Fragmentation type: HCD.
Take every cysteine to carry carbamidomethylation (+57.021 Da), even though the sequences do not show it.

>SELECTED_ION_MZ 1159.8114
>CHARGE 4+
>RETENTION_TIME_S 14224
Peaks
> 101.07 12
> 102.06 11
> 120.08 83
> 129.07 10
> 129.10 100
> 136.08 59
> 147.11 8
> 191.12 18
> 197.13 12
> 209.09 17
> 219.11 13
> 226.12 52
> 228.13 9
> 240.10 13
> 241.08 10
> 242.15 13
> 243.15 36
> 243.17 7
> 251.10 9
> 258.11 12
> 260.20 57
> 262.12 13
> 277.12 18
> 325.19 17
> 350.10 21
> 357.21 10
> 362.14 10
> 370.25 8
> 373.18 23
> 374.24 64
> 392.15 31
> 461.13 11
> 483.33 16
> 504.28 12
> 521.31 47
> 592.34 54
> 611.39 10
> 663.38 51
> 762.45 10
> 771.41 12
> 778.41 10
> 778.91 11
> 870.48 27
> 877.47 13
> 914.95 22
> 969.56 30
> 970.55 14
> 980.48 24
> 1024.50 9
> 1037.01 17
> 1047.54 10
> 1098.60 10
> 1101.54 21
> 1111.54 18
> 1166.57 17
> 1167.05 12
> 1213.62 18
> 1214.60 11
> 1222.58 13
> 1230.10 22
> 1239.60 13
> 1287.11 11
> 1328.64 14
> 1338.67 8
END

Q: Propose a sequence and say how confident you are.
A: KLQIQCVVEDDKVGTDMLEEQITAFEDYVQSM(+15.99)DVAAFNKI
Reliability: confident

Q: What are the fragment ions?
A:
- 101.07: imm Q
- 102.06: imm E
- 120.08: imm F
- 136.08: imm Y
- 191.12: int. AF-CO
- 219.11: int. AF
- 228.13: int. VQ
- 240.10: int. EQ-H2O
- 242.15: int. LQ
- 243.17: y(2)-NH3
- 258.11: int. EQ
- 260.20: y(2)
- 262.12: int. FN
- 277.12: int. FE
- 350.10: int. SM(+15.99)D
- 357.21: y(3)-NH3
- 362.14: int. M(+15.99)DV
- 370.25: b(3)
- 374.24: y(3)
- 392.15: int. FED
- 483.33: b(4)
- 504.28: y(4)-NH3
- 521.31: y(4)
- 592.34: y(5)
- 611.39: b(5)
- 663.38: y(6)
- 762.45: y(7)
- 771.41: b(6)
- 778.41: b(13)(2+)
- 778.91: b(13)(2+) isotope
- 870.48: b(7)
- 877.47: y(8)
- 914.95: b(16)(2+)
- 969.56: b(8)
- 980.48: b(17)(2+)
- 1024.50: y(9)
- 1037.01: b(18)(2+)
- 1047.54: y(10)-CH4SO
- 1098.60: b(9)
- 1101.54: b(19)(2+)
- 1111.54: y(10)
- 1213.62: b(10)
- 1222.58: y(11)-NH3
- 1230.10: b(21)(2+)
- 1239.60: y(11)
- 1328.64: b(11)
- 1338.67: y(12)

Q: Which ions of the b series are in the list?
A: b3, b4, b5, b6, b7, b8, b9, b10, b11, b13, b16, b17, b18, b19 and b21.

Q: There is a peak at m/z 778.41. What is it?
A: That's b(13)(2+) at m/z 778.41, in other words the first 13 residues (KLQIQCVVEDDKV), charge 2+.

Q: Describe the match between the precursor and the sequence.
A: The calculated m/z is 1159.8090, so the error is +2.0 ppm.

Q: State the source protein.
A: Elongation factor 1-beta (EEF1B2, P24534), residues 186 to 225.